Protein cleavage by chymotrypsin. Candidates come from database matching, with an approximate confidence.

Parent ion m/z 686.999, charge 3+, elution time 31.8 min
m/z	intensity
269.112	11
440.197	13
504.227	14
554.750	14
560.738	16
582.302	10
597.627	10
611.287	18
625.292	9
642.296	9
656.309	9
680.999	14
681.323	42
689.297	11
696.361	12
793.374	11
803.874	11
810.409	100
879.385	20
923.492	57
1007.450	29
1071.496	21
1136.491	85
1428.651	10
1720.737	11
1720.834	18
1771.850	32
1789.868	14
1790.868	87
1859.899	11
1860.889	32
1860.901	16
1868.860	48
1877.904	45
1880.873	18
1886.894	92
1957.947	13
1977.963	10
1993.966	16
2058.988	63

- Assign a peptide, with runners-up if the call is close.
  TANEKSTM[Oxidation]QELNSRLASY
Estimated probability: 99%

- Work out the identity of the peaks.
  810.409	y7+
1886.894	y16+
1790.868	b16+
1136.491	b10+
923.492	y8+
1868.860	y16-H2O+
1877.904	b17+
681.323	precursor-NH3+++
1860.889	b17-NH3+
1007.450	b9+
879.385	b8+
1860.901	b17-H2O+ isotope
504.227	b9++
680.999	precursor-H2O+++
440.197	b8++
1957.947	y17+
696.361	y6+
269.112	y2+
1859.899	b17-H2O+
793.374	y7-NH3+
803.874	b14++
625.292	b11++